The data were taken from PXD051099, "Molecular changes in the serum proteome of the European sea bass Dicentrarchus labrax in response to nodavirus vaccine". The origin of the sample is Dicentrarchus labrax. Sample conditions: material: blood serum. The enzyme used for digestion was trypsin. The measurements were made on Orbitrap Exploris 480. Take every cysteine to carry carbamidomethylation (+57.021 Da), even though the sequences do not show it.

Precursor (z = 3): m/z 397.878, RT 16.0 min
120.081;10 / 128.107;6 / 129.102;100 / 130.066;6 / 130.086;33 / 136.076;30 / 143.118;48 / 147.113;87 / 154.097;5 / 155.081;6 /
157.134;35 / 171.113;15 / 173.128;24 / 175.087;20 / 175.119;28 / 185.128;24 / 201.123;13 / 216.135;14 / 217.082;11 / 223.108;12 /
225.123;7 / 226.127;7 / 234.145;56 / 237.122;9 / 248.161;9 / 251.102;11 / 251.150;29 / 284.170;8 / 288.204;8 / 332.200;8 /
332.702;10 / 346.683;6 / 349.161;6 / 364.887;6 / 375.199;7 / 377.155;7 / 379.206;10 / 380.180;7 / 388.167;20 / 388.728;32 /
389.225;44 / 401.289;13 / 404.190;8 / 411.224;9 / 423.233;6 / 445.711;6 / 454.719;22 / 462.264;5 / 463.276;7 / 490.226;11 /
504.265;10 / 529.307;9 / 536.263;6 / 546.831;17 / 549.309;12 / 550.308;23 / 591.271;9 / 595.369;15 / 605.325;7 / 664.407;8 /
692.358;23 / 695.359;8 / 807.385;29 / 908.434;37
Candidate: LAVTDSDAKGSK
Confidence in the match: 99%
Formula: C49H86N14O20; Theoretical neutral mass: 1190.6143 Da; Bond coverage: 7 of 11; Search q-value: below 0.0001; Protein: Apolipoprotein Ba (apoba, A0A8C4DSJ0); Order not fixed by the main ion series: L1-A2, D7-G10
Fragment ions: y1-H2O 129.102, y1-NH3 130.086, y1 147.113, a2 157.134, b2 185.128, y2-H2O 216.135, y2 234.145, y7^2 346.683, y9-H2O^2 445.711, y9^2 454.719, y6 605.325, y7 692.358, y8 807.385, y9 908.434